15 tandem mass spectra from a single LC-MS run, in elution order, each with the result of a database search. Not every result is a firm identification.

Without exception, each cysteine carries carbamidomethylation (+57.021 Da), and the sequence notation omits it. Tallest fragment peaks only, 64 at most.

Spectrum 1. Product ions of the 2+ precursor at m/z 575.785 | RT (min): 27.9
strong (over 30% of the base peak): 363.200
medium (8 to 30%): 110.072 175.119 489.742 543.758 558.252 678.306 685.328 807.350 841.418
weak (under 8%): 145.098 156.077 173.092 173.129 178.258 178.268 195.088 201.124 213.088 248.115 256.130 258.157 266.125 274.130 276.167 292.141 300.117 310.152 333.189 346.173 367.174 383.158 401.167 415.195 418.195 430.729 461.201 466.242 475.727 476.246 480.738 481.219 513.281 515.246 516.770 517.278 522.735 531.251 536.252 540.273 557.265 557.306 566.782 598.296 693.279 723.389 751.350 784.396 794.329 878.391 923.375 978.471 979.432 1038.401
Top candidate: SLAQSHVQSGH, probability 35%; else other, probability 65%
Matched peaks: 156.077: y1 | 751.350: y7 | 475.727: y9²⁺ | 201.124: b2 | 195.088: y2-H2O | 367.174: y7-H2O²⁺ | 978.471: b10-NH3 | 489.742: b10-NH3²⁺ | 173.129: a2 | 566.782: prec-H2O²⁺ | 110.072: Imm-H

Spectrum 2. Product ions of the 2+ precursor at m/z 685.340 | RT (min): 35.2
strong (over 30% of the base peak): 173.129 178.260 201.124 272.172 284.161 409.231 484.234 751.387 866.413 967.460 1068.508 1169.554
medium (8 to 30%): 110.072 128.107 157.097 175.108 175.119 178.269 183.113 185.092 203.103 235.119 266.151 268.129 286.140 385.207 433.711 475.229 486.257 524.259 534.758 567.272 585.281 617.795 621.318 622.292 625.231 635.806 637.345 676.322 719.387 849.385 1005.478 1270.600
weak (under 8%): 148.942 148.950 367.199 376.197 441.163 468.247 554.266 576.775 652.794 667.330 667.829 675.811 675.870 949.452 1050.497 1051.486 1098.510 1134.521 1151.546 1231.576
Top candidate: VTTTTN(+0.98)NLDHPR, probability 99%
PTMs: deamidation on N6
Elemental formula: C56H92N18O22
Theoretical neutral mass: 1368.6634 Da
Intensity explained: 76%
Matched peaks: 175.119: y1 | 272.172: y2 | 409.231: y3 | 524.259: y4 | 637.345: y5 | 751.387: y6 | 376.197: y6²⁺ | 866.413: y7 | 433.711: y7²⁺ | 967.460: y8 | 484.234: y8²⁺ | 1068.508: y9 | 534.758: y9²⁺ | 1169.554: y10 | 585.281: y10²⁺ | 1270.600: y11 | 635.806: y11²⁺ | 201.124: b2 | 1098.510: b10 | 849.385: y7-NH3 | 949.452: y8-H2O | 475.229: y8-H2O²⁺ | 1050.497: y9-H2O | 1051.486: y9-NH3 | 1151.546: y10-H2O | 183.113: b2-H2O | 284.161: b3-H2O | 385.207: b4-H2O | 486.257: b5-H2O | 173.129: a2 | 175.108: int TT-CO | 185.092: int TT-H2O | 203.103: int TT | 235.119: int HP | 110.072: Imm-H

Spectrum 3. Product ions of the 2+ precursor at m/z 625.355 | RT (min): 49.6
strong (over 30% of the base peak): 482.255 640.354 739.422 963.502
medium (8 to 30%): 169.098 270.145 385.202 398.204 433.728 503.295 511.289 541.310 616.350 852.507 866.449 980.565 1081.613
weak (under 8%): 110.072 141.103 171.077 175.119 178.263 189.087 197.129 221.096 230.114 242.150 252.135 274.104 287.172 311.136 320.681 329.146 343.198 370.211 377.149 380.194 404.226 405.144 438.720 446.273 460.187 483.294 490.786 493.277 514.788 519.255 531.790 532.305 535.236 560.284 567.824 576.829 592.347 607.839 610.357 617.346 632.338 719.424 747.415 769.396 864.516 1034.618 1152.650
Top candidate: PATQLVHGGTLR, probability 99%
PTMs: none
Elemental formula: C54H92N18O16
Theoretical neutral mass: 1248.6939 Da
Intensity explained: 52%
Matched peaks: 175.119: y1 | 446.273: y4 | 503.295: y5 | 640.354: y6 | 320.681: y6²⁺ | 739.422: y7 | 370.211: y7²⁺ | 852.507: y8 | 980.565: y9 | 490.786: y9²⁺ | 1081.613: y10 | 541.310: y10²⁺ | 1152.650: y11 | 576.829: y11²⁺ | 169.098: b2 | 270.145: b3 | 398.204: b4 | 511.289: b5 | 610.357: b6 | 747.415: b7 | 532.305: y10-H2O²⁺ | 567.824: y11-H2O²⁺ | 252.135: b3-H2O | 380.194: b4-H2O | 493.277: b5-H2O | 592.347: b6-H2O | 141.103: a2 | 242.150: a3 | 483.294: a5 | 719.424: a7 | 616.350: prec-H2O²⁺ | 230.114: int TQ | 343.198: int TQL | 110.072: Imm-H

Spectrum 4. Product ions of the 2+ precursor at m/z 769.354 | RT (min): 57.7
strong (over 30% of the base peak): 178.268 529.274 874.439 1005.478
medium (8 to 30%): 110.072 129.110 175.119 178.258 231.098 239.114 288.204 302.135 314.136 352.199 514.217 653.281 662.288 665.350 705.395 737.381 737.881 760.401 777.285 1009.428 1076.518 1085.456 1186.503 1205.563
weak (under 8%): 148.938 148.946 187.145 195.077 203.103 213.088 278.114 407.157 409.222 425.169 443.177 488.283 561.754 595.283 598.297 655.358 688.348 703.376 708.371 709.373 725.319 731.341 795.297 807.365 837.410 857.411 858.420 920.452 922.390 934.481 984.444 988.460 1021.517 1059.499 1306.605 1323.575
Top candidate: ETTEAMNGNTAELR as its M+1 isotope, probability 99%
PTMs: none
Elemental formula: C60H101N19O26S
Theoretical neutral mass: 1535.6886 Da
Intensity explained: 35%
Matched peaks: 175.119: y1 | 288.204: y2 | 488.283: y4 | 703.376: y6 | 760.401: y7 | 874.439: y8 | 1005.478: y9 | 1076.518: y10 | 1205.563: y11 | 1306.605: y12 | 231.098: b2 | 857.411: y8-NH3 | 988.460: y9-NH3 | 1059.499: y10-NH3 | 213.088: b2-H2O | 314.136: b3-H2O | 443.177: b4-H2O | 514.217: b5-H2O | 203.103: a2 | 302.135: int TEA | 858.420: y8-NH3 M+1

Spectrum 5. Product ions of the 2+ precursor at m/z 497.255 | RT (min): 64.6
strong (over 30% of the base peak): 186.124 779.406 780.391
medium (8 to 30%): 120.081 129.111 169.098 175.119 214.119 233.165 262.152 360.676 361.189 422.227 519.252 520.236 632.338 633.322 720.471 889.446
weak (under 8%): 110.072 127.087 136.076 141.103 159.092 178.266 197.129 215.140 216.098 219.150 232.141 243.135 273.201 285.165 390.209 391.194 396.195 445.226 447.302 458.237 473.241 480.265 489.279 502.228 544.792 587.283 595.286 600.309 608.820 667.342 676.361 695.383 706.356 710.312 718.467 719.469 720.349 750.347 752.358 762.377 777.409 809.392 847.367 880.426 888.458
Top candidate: NVFIEQ(+0.98)SR, probability 98%
PTMs: deamidation on Q6
Elemental formula: C43H68N12O15
Theoretical neutral mass: 992.4927 Da
Intensity explained: 53%
Matched peaks: 175.119: y1 | 262.152: y2 | 391.194: y3 | 520.236: y4 | 633.322: y5 | 780.391: y6 | 214.119: b2 | 361.189: b3 | 502.228: y4-H2O | 762.377: y6-H2O | 186.124: a2 | 215.140: int IE-CO | 243.135: int IE | 120.081: Imm-F

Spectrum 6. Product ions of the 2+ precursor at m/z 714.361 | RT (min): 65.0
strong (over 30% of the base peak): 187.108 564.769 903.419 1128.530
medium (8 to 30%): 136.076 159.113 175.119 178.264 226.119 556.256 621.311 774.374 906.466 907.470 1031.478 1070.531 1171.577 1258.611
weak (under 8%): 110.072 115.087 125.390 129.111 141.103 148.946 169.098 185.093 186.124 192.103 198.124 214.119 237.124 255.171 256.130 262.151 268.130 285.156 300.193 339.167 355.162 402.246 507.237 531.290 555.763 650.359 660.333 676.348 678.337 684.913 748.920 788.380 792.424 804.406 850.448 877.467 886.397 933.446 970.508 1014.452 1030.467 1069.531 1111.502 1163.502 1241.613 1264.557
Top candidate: SVLPQENEEQVR, probability 99%
PTMs: none
Elemental formula: C59H98N18O23
Theoretical neutral mass: 1426.7052 Da
Intensity explained: 68%
Peptide ends: one end was not made by the enzyme
Matched peaks: 175.119: y1 | 402.246: y3 | 531.290: y4 | 660.333: y5 | 774.374: y6 | 903.419: y7 | 1031.478: y8 | 1128.530: y9 | 564.769: y9²⁺ | 1241.613: y10 | 621.311: y10²⁺ | 187.108: b2 | 300.193: b3 | 886.397: y7-NH3 | 1014.452: y8-NH3 | 507.237: y8-H2O²⁺ | 1111.502: y9-NH3 | 555.763: y9-H2O²⁺ | 556.256: y9-NH3²⁺ | 169.098: b2-H2O | 159.113: a2 | 198.124: int PQ-CO | 226.119: int PQ | 355.162: int PQE

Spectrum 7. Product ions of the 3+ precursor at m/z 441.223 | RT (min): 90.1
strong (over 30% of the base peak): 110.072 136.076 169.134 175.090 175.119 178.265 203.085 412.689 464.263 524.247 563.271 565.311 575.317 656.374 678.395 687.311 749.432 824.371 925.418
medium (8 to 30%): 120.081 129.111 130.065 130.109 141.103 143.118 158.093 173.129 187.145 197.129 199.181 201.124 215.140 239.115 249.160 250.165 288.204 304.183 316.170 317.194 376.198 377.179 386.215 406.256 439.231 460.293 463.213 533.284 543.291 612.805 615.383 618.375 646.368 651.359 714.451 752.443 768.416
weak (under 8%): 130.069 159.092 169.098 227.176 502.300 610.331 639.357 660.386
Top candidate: PVSLTHYFSDR, probability 99%
PTMs: none
Elemental formula: C60H88N16O18
Theoretical neutral mass: 1320.6463 Da
Intensity explained: 37%
Matched peaks: 175.119: y1 | 377.179: y3 | 524.247: y4 | 687.311: y5 | 824.371: y6 | 412.689: y6²⁺ | 925.418: y7 | 463.213: y7²⁺ | 563.271: y9²⁺ | 612.805: y10²⁺ | 197.129: b2 | 158.093: y1-NH3 | 169.134: a2 | 439.231: int SLTH | 110.072: Imm-H | 120.081: Imm-F | 136.076: Imm-Y

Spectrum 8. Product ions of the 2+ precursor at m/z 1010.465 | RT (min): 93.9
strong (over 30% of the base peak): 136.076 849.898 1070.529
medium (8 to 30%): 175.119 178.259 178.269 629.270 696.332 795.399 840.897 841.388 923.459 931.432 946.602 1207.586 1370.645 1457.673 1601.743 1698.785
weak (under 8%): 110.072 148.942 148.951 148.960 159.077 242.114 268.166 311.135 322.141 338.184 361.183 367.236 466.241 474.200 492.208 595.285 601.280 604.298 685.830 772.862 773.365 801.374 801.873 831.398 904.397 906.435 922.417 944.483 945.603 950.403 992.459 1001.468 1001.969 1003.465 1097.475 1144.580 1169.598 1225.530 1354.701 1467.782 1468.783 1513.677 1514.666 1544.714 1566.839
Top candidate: SAYPGSSYHFQVTEQYR, probability 99%
PTMs: none
Elemental formula: C91H126N24O29
Theoretical neutral mass: 2018.9123 Da
Intensity explained: 79%
Peptide ends: one end was not made by the enzyme
Matched peaks: 175.119: y1 | 338.184: y2 | 466.241: y3 | 595.285: y4 | 696.332: y5 | 795.399: y6 | 923.459: y7 | 1070.529: y8 | 1207.586: y9 | 604.298: y9²⁺ | 1370.645: y10 | 685.830: y10²⁺ | 1457.673: y11 | 1544.714: y12 | 772.862: y12²⁺ | 1601.743: y13 | 801.374: y13²⁺ | 1698.785: y14 | 849.898: y14²⁺ | 931.432: y15²⁺ | 159.077: b2 | 322.141: b3 | 950.403: b9 | 1097.475: b10 | 1225.530: b11 | 906.435: y7-NH3 | 840.897: y14-H2O²⁺ | 841.388: y14-NH3²⁺ | 922.417: y15-H2O²⁺ | 1001.468: prec-H2O²⁺ | 242.114: int PGS | 492.208: int PGSSY | 629.270: int PGSSYH | 110.072: Imm-H | 136.076: Imm-Y | 801.873: y13²⁺ M+1 | 1001.969: prec-H2O²⁺ M+1

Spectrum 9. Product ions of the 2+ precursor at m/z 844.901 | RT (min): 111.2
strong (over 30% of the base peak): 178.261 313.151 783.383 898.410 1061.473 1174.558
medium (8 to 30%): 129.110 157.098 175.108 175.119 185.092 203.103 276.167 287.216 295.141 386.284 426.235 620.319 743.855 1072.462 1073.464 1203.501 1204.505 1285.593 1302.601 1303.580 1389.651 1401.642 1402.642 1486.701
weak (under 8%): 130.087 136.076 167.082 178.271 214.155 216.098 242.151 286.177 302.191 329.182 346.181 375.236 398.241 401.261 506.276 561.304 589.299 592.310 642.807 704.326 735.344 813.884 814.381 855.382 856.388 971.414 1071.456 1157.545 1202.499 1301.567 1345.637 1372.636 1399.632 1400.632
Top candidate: TTPSQLYDYNMVTR, probability 99%
PTMs: none
Elemental formula: C73H113N19O25S
Theoretical neutral mass: 1687.7876 Da
Intensity explained: 61%
Peptide ends: one end was not made by the enzyme
Matched peaks: 175.119: y1 | 276.167: y2 | 375.236: y3 | 506.276: y4 | 620.319: y5 | 783.383: y6 | 898.410: y7 | 1061.473: y8 | 1174.558: y9 | 1389.651: y11 | 1486.701: y12 | 743.855: y12²⁺ | 203.103: b2 | 1285.593: y10-NH3 | 642.807: y10-H2O²⁺ | 735.344: y12-NH3²⁺ | 185.092: b2-H2O | 175.108: a2 | 214.155: int QL-CO | 216.098: int SQ | 242.151: int QL | 295.141: int PSQ-H2O | 313.151: int PSQ | 329.182: int SQL | 426.235: int PSQL | 589.299: int PSQLY | 704.326: int PSQLYD | 136.076: Imm-Y

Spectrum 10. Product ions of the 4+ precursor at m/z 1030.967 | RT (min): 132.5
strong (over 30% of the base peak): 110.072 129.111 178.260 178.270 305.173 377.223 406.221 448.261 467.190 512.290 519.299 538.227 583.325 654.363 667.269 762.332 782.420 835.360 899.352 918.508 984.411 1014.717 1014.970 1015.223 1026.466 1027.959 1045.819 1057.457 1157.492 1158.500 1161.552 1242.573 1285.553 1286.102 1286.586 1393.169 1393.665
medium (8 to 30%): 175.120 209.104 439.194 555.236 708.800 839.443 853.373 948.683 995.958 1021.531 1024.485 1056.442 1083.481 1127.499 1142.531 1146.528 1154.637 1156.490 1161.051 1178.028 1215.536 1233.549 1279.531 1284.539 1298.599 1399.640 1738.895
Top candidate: AEEHAESVMPGFTHLQTAQPVTFGHHCMAYVEM(+15.99)FGR as its M+2 isotope, probability 45%; else AEEHAESVMPGFTHLQTAQPVTFGHHCM(+15.99)AYVEMFGR as its M+2 isotope, probability 40%
Matched peaks under the best match: 175.120: y1 | 1279.531: y10 | 708.800: y11²⁺ | 1027.959: y17²⁺ | 1127.499: y19²⁺ | 1178.028: y20²⁺ | 1298.599: y22²⁺ | 1045.819: y27³⁺ | 467.190: b4 | 538.227: b5 | 667.269: b6 | 853.373: b8 | 984.411: b9 | 1285.553: b12 | 762.332: b14²⁺ | 1215.536: y10-CH4SO | 995.958: y17-CH4SO²⁺ | 1083.481: y18-NH3²⁺ | 1233.549: y21-NH3²⁺ | 835.360: b8-H2O | 439.194: a4 | 110.072: Imm-H

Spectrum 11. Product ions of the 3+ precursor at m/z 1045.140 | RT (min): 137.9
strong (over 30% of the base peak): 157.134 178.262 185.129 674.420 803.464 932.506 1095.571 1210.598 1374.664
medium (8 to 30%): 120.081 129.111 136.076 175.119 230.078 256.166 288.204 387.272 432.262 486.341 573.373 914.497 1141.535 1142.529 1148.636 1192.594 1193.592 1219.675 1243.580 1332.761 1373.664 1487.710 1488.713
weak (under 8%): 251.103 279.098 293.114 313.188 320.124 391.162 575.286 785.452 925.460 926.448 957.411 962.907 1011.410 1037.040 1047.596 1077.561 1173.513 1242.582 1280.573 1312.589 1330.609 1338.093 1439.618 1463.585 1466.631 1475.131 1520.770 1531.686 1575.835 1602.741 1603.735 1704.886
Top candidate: LAAGFDVNHSETSSN(+0.98)DNYDYEETSVVLR, probability 55%; else LAAGFDVNHSETSSNDNYDYEETSVVLR as its M+1 isotope, probability 20%; else LAAGFDVN(+0.98)HSETSSNDNYDYEETSVVLR, probability 5%; else other, probability 20%
Matched peaks under the best match: 175.119: y1 | 288.204: y2 | 387.272: y3 | 486.341: y4 | 573.373: y5 | 674.420: y6 | 803.464: y7 | 932.506: y8 | 1095.571: y9 | 1210.598: y10 | 1373.664: y11 | 1487.710: y12 | 1602.741: y13 | 1173.513: y20²⁺ | 1439.618: y25²⁺ | 1475.131: y26²⁺ | 185.129: b2 | 256.166: b3 | 313.188: b4 | 575.286: b6 | 925.460: b9 | 1141.535: b11 | 1242.582: b12 | 785.452: y7-H2O | 914.497: y8-H2O | 1077.561: y9-H2O | 1192.594: y10-H2O | 1466.631: y26-NH3²⁺ | 1312.589: b13-NH3 | 1011.410: b19-NH3²⁺ | 157.134: a2 | 230.078: int DN | 251.103: int YD-CO | 279.098: int YD | 293.114: int YE | 320.124: int GFD | 391.162: int AGFD | 120.081: Imm-F | 136.076: Imm-Y | 1142.529: b11 M+1 | 1193.592: y10-H2O M+1 | 1374.664: y11 M+1 | 1488.713: y12 M+1 | 1603.735: y13 M+1

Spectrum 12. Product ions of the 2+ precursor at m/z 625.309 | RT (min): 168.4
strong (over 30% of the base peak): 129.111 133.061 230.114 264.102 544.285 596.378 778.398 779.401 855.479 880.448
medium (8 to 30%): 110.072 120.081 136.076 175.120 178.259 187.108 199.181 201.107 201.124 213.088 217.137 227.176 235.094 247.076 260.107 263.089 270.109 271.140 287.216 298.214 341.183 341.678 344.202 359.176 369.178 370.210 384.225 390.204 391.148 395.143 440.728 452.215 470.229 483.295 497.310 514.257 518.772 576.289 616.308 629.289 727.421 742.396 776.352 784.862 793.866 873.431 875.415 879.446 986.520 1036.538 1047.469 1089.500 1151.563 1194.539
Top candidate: LLAAQVMQMMN, probability 99%
PTMs: none
Elemental formula: C52H92N14O15S3
Theoretical neutral mass: 1248.6029 Da
Intensity explained: 30%
Peptide ends: one end was not made by the enzyme
Matched peaks: 133.061: y1 | 264.102: y2 | 395.143: y3 | 227.176: b2 | 298.214: b3 | 497.310: b5 | 596.378: b6 | 727.421: b7 | 855.479: b8 | 986.520: b9 | 247.076: y2-NH3 | 199.181: a2 | 616.308: prec-H2O²⁺ | 271.140: int AAQ | 359.176: int QVM | 370.210: int AAQV | 384.225: int LAAQ | 391.148: int MQM

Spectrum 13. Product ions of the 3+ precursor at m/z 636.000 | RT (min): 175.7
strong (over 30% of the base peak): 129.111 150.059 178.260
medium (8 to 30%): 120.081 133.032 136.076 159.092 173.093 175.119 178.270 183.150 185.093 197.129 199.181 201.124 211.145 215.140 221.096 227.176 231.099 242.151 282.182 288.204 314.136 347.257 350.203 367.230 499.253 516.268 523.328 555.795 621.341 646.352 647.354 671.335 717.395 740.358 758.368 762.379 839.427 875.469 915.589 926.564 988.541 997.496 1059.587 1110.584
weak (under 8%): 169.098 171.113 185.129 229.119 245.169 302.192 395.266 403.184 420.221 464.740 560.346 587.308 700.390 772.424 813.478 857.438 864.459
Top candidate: TALQDAASVASLLITTEAM, probability 90%
PTMs: none
Elemental formula: C81H140N20O30S
Theoretical neutral mass: 1904.9765 Da
Intensity explained: 21%
Peptide ends: one end was not made by the enzyme
Matched peaks: 150.059: y1 | 221.096: y2 | 173.093: b2 | 671.335: b7 | 758.368: b8 | 857.438: b9 | 740.358: b8-H2O | 839.427: b9-H2O | 997.496: b11-H2O | 1110.584: b12-H2O | 403.184: int TTEA

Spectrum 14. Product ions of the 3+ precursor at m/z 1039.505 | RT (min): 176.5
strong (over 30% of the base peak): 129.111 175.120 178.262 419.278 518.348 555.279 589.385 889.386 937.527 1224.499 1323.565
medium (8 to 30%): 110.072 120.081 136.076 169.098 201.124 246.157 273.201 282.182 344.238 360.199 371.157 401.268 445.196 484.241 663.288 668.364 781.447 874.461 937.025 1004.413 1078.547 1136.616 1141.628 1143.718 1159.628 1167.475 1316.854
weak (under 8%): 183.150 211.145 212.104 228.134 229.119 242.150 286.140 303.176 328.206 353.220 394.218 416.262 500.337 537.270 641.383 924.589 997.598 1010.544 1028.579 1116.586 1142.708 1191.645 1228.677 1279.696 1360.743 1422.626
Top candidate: DSPAIAIIQTLQDAGAQVVGYDPEGMDNAR as its M+1 isotope, probability 95%
PTMs: none
Elemental formula: C132H211N37O48S
Theoretical neutral mass: 3114.4928 Da
Intensity explained: 45%
Matched peaks: 175.120: y1 | 246.157: y2 | 360.199: y3 | 663.288: y6 | 889.386: y8 | 445.196: y8²⁺ | 1004.413: y9 | 1167.475: y10 | 1224.499: y11 | 1323.565: y12 | 1422.626: y13 | 371.157: b4 | 484.241: b5 | 555.279: b6 | 668.364: b7 | 781.447: b8 | 537.270: b6-H2O | 169.098: int PA | 228.134: int QV | 242.150: int IQ | 282.182: int PAI | 353.220: int PAIA | 136.076: Imm-Y

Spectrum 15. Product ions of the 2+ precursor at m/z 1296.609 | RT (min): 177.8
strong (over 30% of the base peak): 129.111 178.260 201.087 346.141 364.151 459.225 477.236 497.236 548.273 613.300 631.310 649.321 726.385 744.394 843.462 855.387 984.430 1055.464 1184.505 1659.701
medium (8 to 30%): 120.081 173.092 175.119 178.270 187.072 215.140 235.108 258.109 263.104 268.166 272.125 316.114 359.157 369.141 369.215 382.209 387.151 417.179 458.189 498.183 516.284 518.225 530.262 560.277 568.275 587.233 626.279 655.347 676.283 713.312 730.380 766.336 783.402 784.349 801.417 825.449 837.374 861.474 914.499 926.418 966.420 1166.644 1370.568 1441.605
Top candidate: DFTIATIVAPAGGVDESAAEAEGEAEA as its M+1 isotope, probability 90%
PTMs: none
Elemental formula: C110H171N27O45
Theoretical neutral mass: 2590.1922 Da
Intensity explained: 56%
Matched peaks: 676.283: y7 | 1659.701: y18 | 263.104: b2 | 364.151: b3 | 477.236: b4 | 548.273: b5 | 649.321: b6 | 861.474: b8 | 201.087: y2-H2O | 272.125: y3-H2O | 458.189: y5-H2O | 587.233: y6-H2O | 346.141: b3-H2O | 459.225: b4-H2O | 530.262: b5-H2O | 631.310: b6-H2O | 744.394: b7-H2O | 843.462: b8-H2O | 914.499: b9-H2O | 235.108: a2 | 173.092: int AT | 187.072: int EG | 215.140: int TI | 258.109: int AEG | 268.166: int VAP | 316.114: int EGE | 359.157: int ESAA | 382.209: int PAGGV | 387.151: int EAEG | 497.236: int PAGGVD | 120.081: Imm-F

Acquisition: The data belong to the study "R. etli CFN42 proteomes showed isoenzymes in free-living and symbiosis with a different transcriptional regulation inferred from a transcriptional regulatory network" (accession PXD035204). The sample comes from Rhizobium etli CFN 42. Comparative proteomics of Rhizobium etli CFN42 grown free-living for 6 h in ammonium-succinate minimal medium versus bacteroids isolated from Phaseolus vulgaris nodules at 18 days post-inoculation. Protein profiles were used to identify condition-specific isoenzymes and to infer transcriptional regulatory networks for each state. Recorded for this sample: strain: CFN42; material: free-living cells; setting: free-living culture; time: 6 h growth; medium: minimal medium with ammonium chloride and succinate. The enzyme used for digestion was trypsin. Precursors were fragmented using HCD; instrument: LTQ.